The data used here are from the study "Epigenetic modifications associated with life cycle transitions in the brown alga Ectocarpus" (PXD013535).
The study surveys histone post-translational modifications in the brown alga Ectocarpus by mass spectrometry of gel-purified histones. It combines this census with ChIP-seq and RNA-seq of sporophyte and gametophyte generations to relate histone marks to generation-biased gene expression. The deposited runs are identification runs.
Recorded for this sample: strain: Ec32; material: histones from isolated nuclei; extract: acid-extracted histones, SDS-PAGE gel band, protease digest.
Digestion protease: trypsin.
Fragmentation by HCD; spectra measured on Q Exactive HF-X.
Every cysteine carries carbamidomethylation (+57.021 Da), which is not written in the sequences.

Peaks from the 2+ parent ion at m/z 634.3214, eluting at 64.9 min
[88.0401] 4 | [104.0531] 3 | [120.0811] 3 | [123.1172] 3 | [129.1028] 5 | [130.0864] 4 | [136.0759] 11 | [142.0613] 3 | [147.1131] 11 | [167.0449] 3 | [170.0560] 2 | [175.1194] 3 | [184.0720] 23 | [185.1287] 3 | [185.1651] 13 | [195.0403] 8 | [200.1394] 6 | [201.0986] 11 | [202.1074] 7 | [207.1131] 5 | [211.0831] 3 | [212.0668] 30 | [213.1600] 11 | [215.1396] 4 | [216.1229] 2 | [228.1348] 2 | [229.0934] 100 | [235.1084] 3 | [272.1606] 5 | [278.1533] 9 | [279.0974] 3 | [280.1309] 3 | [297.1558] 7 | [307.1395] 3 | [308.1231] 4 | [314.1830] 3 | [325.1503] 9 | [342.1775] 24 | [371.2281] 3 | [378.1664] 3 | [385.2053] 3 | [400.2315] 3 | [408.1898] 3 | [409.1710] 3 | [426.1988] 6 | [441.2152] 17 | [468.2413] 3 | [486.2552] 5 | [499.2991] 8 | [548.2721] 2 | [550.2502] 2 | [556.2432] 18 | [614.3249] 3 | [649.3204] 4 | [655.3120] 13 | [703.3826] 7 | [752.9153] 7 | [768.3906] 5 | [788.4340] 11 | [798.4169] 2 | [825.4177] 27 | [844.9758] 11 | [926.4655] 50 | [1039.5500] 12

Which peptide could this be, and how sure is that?
NNITGLVDYMK [near certain, 99%]

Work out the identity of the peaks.
88.0401 -> imm(D) | 104.0531 -> imm(M) | 129.1028 -> y1-18 | 130.0864 -> y1-17 | 136.0759 -> imm(Y) | 147.1131 -> y1 | 185.1651 -> int(LV-28) | 200.1394 -> int(NI-28) | 201.0986 -> a2 | 211.0831 -> b2-18 | 212.0668 -> b2-17 | 213.1600 -> int(LV) | 215.1396 -> int(IT) | 228.1348 -> int(NI) | 229.0934 -> b2 | 272.1606 -> int(ITG) | 278.1533 -> y2 | 279.0974 -> int(DY) | 314.1830 -> a3 | 325.1503 -> b3-17 | 342.1775 -> b3 | 371.2281 -> int(TGLV) | 378.1664 -> int(VDY) | 385.2053 -> int(GLVD) | 426.1988 -> b4-17 | 441.2152 -> y3 | 556.2432 -> y4 | 655.3120 -> y5 | 768.3906 -> y6 | 825.4177 -> y7 | 926.4655 -> y8 | 1039.5500 -> y9

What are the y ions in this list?
y1, y2, y3, y4, y5, y6, y7, y8 and y9.

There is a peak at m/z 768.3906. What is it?
The ion y6 accounts for m/z 768.3906: the last 6 residues (LVDYMK), charge 1+.